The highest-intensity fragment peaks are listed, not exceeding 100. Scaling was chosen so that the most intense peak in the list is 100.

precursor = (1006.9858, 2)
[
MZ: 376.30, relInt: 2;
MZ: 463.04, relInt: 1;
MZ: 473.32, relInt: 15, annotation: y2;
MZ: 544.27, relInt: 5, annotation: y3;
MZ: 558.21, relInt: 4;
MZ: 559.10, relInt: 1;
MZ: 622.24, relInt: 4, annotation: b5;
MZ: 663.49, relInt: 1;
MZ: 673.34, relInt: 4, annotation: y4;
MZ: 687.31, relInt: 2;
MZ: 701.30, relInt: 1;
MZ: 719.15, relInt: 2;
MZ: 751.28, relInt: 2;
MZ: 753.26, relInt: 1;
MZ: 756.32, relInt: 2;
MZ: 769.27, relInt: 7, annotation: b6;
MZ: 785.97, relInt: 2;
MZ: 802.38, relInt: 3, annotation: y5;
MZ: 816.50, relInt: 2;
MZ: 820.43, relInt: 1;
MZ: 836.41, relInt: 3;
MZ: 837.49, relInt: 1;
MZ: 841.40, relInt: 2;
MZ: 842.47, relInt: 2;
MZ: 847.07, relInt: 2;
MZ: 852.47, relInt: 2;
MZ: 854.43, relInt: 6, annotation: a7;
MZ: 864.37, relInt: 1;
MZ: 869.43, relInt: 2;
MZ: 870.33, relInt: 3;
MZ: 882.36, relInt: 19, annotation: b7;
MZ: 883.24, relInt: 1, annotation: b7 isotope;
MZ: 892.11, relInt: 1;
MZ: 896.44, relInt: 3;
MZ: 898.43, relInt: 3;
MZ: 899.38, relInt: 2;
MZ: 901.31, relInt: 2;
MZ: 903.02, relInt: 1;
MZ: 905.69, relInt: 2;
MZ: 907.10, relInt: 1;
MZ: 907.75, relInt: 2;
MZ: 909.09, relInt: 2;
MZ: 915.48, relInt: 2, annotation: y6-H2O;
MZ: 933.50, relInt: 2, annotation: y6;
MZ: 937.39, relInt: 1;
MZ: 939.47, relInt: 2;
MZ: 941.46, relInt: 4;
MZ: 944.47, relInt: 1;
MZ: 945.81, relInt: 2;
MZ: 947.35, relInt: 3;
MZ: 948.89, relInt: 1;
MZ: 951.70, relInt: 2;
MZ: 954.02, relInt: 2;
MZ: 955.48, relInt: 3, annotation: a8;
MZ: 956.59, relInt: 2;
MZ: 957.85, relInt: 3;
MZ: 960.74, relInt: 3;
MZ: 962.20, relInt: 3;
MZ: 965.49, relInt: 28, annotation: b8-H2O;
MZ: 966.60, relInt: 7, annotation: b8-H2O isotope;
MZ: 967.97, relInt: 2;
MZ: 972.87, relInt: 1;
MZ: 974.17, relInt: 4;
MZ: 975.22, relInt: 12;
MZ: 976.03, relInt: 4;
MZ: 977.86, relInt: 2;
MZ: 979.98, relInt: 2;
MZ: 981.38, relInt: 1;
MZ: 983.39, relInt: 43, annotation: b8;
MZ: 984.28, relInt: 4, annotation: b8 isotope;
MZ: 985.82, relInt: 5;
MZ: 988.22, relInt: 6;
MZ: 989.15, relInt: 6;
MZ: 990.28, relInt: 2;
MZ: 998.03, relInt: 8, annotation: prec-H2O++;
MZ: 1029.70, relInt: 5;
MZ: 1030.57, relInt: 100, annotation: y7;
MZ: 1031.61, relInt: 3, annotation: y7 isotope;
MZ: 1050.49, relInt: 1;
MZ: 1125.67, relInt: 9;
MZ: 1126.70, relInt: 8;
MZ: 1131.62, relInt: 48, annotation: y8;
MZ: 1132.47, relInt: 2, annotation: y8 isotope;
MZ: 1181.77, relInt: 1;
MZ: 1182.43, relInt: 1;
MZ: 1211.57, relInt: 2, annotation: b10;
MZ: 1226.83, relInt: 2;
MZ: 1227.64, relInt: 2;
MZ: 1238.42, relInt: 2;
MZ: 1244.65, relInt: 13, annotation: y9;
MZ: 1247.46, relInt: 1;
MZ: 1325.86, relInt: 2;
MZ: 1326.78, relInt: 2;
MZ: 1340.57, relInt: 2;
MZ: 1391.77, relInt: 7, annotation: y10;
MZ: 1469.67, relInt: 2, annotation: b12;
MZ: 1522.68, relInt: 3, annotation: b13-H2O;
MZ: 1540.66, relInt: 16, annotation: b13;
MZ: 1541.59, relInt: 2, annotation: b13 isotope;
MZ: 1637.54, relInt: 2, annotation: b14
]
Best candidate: AEEYEFLTPMEEAPK(tmt)
Assignment confidence: confident
Also possible: none
Calculated monoisotopic mass: 2011.9652 Da; Error: -4.0 ppm; Intensity explained: 67%; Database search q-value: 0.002; Measured neutral mass: 2011.957 Da

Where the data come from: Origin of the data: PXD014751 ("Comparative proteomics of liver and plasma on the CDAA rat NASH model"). The sample under study is from Rattus norvegicus. Recorded for this sample: strain: Han Wistar (RjHan:WI); time: 12 weeks on diet; diet: CDAA and CSAA animals mixed in one TMT plex. The digestion used trypsin. Instrument: Orbitrap Fusion Lumos, CID. MS2 resolution: low (0.5 m/z tolerance).